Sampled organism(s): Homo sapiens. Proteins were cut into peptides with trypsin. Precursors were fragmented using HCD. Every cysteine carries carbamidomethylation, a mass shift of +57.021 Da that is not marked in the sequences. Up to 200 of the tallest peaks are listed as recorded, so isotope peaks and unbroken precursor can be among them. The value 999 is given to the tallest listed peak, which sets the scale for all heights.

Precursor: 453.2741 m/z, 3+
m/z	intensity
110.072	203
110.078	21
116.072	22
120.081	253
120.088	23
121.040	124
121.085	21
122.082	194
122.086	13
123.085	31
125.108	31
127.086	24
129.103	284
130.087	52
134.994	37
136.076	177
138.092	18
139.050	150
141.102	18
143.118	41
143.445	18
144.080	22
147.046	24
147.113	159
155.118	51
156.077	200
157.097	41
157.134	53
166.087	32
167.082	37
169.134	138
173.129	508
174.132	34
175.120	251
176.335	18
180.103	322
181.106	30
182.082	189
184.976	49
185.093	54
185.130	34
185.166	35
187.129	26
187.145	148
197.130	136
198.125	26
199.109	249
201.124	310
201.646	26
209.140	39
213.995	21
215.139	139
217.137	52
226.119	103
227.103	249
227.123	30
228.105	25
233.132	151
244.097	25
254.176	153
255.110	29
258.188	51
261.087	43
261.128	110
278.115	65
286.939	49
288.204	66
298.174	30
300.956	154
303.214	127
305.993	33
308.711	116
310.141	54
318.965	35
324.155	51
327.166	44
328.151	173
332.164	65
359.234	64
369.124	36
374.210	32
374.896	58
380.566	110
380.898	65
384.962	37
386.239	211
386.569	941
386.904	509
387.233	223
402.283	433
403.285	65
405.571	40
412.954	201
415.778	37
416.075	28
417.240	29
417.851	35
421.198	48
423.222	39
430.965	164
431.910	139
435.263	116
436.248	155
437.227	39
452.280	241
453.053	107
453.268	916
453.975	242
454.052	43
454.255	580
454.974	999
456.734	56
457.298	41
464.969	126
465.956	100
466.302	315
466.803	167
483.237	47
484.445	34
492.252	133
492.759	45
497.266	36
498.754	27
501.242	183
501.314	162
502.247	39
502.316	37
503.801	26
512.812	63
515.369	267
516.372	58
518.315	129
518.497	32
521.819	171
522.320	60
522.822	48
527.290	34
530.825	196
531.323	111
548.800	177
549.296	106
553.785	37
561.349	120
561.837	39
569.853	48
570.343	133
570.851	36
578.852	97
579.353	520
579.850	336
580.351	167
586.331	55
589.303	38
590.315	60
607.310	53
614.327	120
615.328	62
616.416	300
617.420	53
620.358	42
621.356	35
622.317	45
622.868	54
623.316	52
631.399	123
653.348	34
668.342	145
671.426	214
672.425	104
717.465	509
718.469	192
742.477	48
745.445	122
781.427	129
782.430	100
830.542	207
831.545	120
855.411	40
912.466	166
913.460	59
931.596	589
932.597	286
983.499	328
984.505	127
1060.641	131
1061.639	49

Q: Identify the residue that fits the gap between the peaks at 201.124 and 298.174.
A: The gap amounts to 97.050; the matching residue is proline (P) at residue mass 97.053.

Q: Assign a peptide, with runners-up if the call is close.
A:
1. LSPQ[Deamidated]TLTTIVKR - 0.99

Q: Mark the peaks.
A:
175.120 → y1
303.214 → y2
402.283 → y3
201.646 → y3(2+)
515.369 → y4
258.188 → y4(2+)
616.416 → y5
308.711 → y5(2+)
717.465 → y6
359.234 → y6(2+)
830.542 → y7
415.778 → y7(2+)
931.596 → y8
466.302 → y8(2+)
1060.641 → y9
530.825 → y9(2+)
579.353 → y10(2+)
386.569 → y10(3+)
622.868 → y11(2+)
201.124 → b2
298.174 → b3
457.298 → y8-18(2+)
521.819 → y9-18(2+)
570.343 → y10-18(2+)
173.129 → a2
310.141 → internal PQ[Deamidated]T-18
328.151 → internal PQ[Deamidated]T
174.132 → a2 iso1
386.904 → y10(3+) iso1
403.285 → y3 iso1
466.803 → y8(2+) iso1
516.372 → y4 iso1
522.320 → y9-18(2+) iso1
522.822 → y9-18(2+) iso2
531.323 → y9(2+) iso1
579.850 → y10(2+) iso1
580.351 → y10(2+) iso2
617.420 → y5 iso1
718.469 → y6 iso1
831.545 → y7 iso1
932.597 → y8 iso1
1061.639 → y9 iso1